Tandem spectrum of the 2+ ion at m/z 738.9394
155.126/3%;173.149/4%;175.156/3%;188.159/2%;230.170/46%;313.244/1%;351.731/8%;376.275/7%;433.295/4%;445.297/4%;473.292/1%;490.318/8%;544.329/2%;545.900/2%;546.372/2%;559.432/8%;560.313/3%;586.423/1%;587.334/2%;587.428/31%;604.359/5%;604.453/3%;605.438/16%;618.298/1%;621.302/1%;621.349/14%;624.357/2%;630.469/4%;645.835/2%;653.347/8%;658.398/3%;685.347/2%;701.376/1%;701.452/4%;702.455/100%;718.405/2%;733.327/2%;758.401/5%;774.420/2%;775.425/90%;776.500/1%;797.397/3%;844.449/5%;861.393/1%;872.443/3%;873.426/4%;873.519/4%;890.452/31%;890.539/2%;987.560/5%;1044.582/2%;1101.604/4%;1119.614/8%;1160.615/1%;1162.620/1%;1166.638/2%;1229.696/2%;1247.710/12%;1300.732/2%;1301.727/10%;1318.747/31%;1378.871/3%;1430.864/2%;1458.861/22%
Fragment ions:
376.275,y(1) +K(tmt)
433.295,y(2) +G
490.318,y(3) +G
604.359,y(4) +N
718.405,y(5) +N
775.425,y(6) +G
890.452,y(7) +N(deam)
587.428,b(1) +(tmt)-K(tmt)
702.455,b(2) +N(deam)
873.519,b(4) +GN
987.560,b(5) +N
1044.582,b(6) +G
1101.604,b(7) +G
473.292,y(3)-NH3
587.334,y(4)-NH3
701.376,y(5)-NH3
758.401,y(6)-NH3
873.426,y(7)-NH3
559.432,a(1)
230.170,cleaved tag
Possible sequences:
1. (tmt)-K(tmt)N(deam)GNNGGK(tmt) (confidence 99%)
Calculated monoisotopic mass: 1475.8665 Da | Share of listed intensity explained: 63% | Bond coverage: 7 of 7 | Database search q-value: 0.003 | Neutral mass: 1475.864 Da

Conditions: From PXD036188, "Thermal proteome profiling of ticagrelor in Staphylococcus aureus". Organism of origin: Staphylococcus aureus. The sample: tmt mix: ticagrelor doses and temperatures (2D thermal proteome profiling). Peptides were generated by digestion with trypsin. The mass spectrometer was Q Exactive.